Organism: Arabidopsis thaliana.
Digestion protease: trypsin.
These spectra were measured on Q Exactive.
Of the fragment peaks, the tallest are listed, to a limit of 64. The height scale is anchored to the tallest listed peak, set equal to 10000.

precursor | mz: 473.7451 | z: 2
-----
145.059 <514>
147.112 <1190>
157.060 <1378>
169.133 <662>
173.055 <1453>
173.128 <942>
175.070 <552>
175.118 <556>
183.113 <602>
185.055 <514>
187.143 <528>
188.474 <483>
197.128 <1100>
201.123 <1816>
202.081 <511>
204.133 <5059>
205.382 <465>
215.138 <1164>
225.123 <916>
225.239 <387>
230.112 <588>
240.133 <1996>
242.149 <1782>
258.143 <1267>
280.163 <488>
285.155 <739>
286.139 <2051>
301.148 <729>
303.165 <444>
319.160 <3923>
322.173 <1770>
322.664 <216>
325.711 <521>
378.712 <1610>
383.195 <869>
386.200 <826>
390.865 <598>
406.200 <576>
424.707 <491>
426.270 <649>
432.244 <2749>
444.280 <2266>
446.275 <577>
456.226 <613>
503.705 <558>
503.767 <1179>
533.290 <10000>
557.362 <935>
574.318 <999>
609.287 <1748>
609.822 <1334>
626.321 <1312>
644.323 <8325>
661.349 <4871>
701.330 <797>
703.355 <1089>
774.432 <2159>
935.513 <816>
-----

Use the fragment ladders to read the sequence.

The precursor at m/z 473.7451, charge 2+, has a neutral mass of 945.476 Da.

In the y series, reading runs from the C-terminus and begins at water plus a proton (19.018):
y1 147.112: +128.094 = K
y2 204.133: +57.021 = G
y3 319.160: +115.027 = D
y4 432.244: +113.084 = L/I
y5 533.290: +101.046 = T
y6 661.349: +128.059 = Q
y7 774.432: +113.083 = L/I
From the last y ion to the whole peptide (MH+): 172.05 = a mass that would fit D + G

The b series is read from the N-terminus and starts from a proton (1.007):
b2 173.055: +172.048 = a mass that would fit D + G
b3 286.139: +113.084 = L/I

What the steps support is {172.048}LQTLDGK; they leave the rest open. Any L could be I.

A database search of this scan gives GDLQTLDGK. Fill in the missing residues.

172.048 = GD (calculated 172.048)
Whole peptide: calculated 945.477 Da, measured 945.476.

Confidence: 0.99
Interpreted peaks:
| m/z | ion |
|---|---|
| 145.059 | a_2 |
| 147.112 | y_1 |
| 173.055 | b_2 |
| 187.143 | internal TL-CO |
| 197.128 | internal TL-H2O |
| 204.133 | y_2 |
| 215.138 | internal TL |
| 230.112 | internal QT |
| 242.149 | internal LQ |
| 258.143 | a_3 |
| 286.139 | b_3 |
| 301.148 | y_3-H2O |
| 319.160 | y_3 |
| 322.173 | y_6-H2O(2+) |
| 322.664 | y_6-NH3(2+) |
| 378.712 | y_7-H2O(2+) |
| 432.244 | y_4 |
| 533.290 | y_5 |
| 644.323 | y_6-NH3 |
| 661.349 | y_6 |
| 774.432 | y_7 |